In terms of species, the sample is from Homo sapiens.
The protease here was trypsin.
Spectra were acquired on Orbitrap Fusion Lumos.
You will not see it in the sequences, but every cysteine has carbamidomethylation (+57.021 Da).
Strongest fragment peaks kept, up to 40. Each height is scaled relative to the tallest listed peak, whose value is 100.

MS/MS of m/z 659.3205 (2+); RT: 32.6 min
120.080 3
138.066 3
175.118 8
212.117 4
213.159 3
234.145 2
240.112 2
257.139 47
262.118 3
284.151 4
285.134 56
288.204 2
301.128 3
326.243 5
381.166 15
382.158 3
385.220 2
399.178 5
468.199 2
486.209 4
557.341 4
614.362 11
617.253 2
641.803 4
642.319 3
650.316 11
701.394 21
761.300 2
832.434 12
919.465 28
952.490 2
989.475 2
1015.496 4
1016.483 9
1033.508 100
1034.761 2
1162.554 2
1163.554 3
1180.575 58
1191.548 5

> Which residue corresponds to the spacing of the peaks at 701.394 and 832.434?
The gap is 131.040, which matches methionine (M), residue mass 131.040.

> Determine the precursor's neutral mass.
1316.626 Da. Working: subtract the proton mass 1.00728 from the m/z, then multiply by 2.

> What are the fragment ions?
175.118,y(1)
288.204,y(2)
557.341,y(5)
614.362,y(6)
701.394,y(7)
832.434,y(8)
919.465,y(9)
1033.508,y(10)
1180.575,y(11)
285.134,b(2)
399.178,b(3)
486.209,b(4)
617.253,b(5)
761.300,b(7)
1015.496,y(10)-H2O
1016.483,y(10)-NH3
1163.554,y(11)-NH3
381.166,b(3)-H2O
468.199,b(4)-H2O
257.139,a(2)
650.316,precursor-H2O²⁺
262.118,int(FN)
120.080,immonium F

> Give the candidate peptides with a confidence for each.
HFNSMSGPATLR [99%]